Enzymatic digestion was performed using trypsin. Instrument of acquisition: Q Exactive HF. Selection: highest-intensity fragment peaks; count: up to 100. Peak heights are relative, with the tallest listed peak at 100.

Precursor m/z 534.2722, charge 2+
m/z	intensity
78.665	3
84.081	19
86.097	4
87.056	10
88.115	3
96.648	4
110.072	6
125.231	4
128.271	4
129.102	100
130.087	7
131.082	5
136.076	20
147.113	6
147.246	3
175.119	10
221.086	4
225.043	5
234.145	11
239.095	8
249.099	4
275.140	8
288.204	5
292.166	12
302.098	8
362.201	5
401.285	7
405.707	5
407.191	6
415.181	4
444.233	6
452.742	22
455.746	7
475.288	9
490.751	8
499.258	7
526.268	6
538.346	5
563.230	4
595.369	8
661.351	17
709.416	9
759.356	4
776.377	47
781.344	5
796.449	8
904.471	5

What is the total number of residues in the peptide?
Peptide length = 9 residues.

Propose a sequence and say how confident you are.
YKDGELQSK (prob. 99%)

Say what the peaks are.
147.11 y(1), 234.15 y(2), 362.20 y(3), 475.29 y(4), 661.35 y(6), 776.38 y(7), 904.47 y(8), 452.74 y(8) 2+, 292.17 b(2), 407.19 b(3), 129.10 y(1)-H2O, 130.09 y(1)-NH3, 759.36 y(7)-NH3, 444.23 y(8)-NH3 2+, 275.14 b(2)-NH3, 302.10 internal DGE, 415.18 internal DGEL, 84.08 immonium K-NH3, 86.10 immonium L/I, 136.08 immonium Y

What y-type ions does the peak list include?
y1, y2, y3, y4, y6, y7 and y8.

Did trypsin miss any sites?
Missed after K2; count 1.

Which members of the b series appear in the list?
b2 and b3.